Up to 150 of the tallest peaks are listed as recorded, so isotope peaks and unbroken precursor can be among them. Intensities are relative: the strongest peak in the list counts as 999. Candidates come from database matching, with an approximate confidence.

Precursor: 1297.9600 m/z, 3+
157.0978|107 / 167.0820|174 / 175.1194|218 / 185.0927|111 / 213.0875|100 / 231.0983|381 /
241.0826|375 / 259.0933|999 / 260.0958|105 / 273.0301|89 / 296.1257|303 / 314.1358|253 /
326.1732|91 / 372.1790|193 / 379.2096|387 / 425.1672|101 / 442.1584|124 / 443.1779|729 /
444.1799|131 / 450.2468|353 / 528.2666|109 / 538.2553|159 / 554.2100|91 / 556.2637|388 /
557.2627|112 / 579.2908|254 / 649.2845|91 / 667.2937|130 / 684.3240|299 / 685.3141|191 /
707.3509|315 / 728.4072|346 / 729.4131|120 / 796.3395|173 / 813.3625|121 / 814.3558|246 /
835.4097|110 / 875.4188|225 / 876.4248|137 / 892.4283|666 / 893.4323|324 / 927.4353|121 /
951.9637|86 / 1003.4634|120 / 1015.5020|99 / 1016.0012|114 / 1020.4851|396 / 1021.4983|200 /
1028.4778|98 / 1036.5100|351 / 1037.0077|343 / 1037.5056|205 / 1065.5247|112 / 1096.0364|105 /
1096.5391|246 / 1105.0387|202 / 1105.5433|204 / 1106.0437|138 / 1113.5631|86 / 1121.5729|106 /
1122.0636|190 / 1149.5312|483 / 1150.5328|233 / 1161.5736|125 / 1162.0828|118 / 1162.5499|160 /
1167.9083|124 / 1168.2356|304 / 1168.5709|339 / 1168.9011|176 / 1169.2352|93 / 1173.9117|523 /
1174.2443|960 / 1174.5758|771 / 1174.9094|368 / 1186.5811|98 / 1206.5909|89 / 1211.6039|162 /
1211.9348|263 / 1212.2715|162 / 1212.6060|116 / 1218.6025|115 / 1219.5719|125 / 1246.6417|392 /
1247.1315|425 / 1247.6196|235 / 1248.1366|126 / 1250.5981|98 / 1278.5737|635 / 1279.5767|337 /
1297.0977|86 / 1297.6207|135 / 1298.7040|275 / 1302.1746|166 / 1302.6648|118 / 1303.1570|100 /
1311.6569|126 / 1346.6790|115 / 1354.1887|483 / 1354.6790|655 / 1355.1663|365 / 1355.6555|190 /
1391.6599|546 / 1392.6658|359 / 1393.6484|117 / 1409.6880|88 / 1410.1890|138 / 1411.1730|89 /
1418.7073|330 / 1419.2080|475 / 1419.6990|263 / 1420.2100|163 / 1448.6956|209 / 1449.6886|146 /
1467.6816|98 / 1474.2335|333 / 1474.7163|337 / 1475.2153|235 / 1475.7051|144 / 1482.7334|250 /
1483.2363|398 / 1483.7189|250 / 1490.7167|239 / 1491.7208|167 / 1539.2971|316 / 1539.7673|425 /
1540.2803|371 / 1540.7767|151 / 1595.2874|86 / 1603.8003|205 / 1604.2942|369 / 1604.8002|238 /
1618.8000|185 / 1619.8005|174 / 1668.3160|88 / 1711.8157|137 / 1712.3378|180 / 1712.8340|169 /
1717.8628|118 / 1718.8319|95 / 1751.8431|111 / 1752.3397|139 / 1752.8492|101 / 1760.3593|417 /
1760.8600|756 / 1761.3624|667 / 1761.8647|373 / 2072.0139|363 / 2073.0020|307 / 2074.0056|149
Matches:
* EELPSEELQESQGLLHPQEVQVLEEQGQQEAGFR as its M+1 isotope, 90%
Modified residues: none
Formula: C166H260N46O62
Share of listed intensity explained: 72%
Bond coverage: 27 of 33
Protein match: Rho guanine nucleotide exchange factor 35 (ARHGEF35, A5YM69)
Neutral mass: 3890.858 Da (M+1 peak)
Order not shown by the fragments: S11-Q12, G13-L14, P17-E19, G32-F33
Fragment ions:
* 157.0978 = int. PS-CO
* 167.0820 = int. PS-H2O
* 175.1194 = y1
* 185.0927 = int. PS
* 231.0983 = a2
* 241.0826 = b2-H2O
* 259.0933 = b2
* 260.0958 = b2 13C
* 296.1257 = int. PSE-H2O
* 314.1358 = int. PSE
* 372.1790 = b3
* 379.2096 = y3
* 443.1779 = int. PSEE
* 444.1799 = int. PSEE 13C
* 450.2468 = y4
* 528.2666 = a5
* 538.2553 = b5-H2O
* 556.2637 = b5
* 557.2627 = b5 13C
* 579.2908 = y5
* 667.2937 = b6-H2O
* 684.3240 = int. PSEELQ
* 685.3141 = b6
* 707.3509 = y6
* 796.3395 = b7-H2O
* 814.3558 = b7
* 835.4097 = y7
* 892.4283 = y8
* 893.4323 = y8 13C
* 927.4353 = b8
* 1003.4634 = y9-NH3
* 1020.4851 = y9
* 1036.5100 = y18^2+
* 1037.0077 = y18^2+ 13C
* 1037.5056 = y18^2+ 13C2
* 1096.0364 = y19-H2O^2+
* 1096.5391 = y19-NH3^2+
* 1105.0387 = y19^2+
* 1105.5433 = y19^2+ 13C
* 1106.0437 = y19^2+ 13C2
* 1149.5312 = y10
* 1150.5328 = y10 13C
* 1161.5736 = y20^2+
* 1162.0828 = y20^2+ 13C
* 1173.9117 = y31^3+
* 1174.2443 = y31^3+ 13C
* 1174.5758 = y31^3+ 13C2
* 1174.9094 = y31^3+ 13C3
* 1211.6039 = y32^3+
* 1211.9348 = y32^3+ 13C
* 1212.2715 = y32^3+ 13C2
* 1212.6060 = y32^3+ 13C3
* 1246.6417 = y22^2+
* 1278.5737 = y11
* 1279.5767 = y11 13C
* 1354.1887 = y24^2+
* 1354.6790 = y24^2+ 13C
* 1391.6599 = y12
* 1392.6658 = y12 13C
* 1409.6880 = y25-H2O^2+
* 1410.1890 = y25-H2O^2+ 13C
* 1418.7073 = y25^2+
* 1419.2080 = y25^2+ 13C
* 1419.6990 = y25^2+ 13C2
* 1420.2100 = y25^2+ 13C3
* 1474.2335 = y26-NH3^2+
* 1482.7334 = y26^2+
* 1483.2363 = y26^2+ 13C
* 1490.7167 = y13
* 1491.7208 = y13 13C
* 1595.2874 = y28-NH3^2+
* 1603.8003 = y28^2+
* 1604.2942 = y28^2+ 13C
* 1604.8002 = y28^2+ 13C2
* 1618.8000 = y14
* 1619.8005 = y14 13C
* 1668.3160 = y29^2+
* 1711.8157 = y30^2+
* 1717.8628 = y15
* 1751.8431 = y31-NH3^2+
* 1752.3397 = y31-NH3^2+ 13C
* 1752.8492 = y31-NH3^2+ 13C2
* 1760.3593 = y31^2+
* 1760.8600 = y31^2+ 13C
* 1761.3624 = y31^2+ 13C2
* 1761.8647 = y31^2+ 13C3
* 2072.0139 = y18
* 2073.0020 = y18 13C
* 2074.0056 = y18 13C2

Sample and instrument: Origin (species): Homo sapiens. The technique used to fragment the peptides was HCD.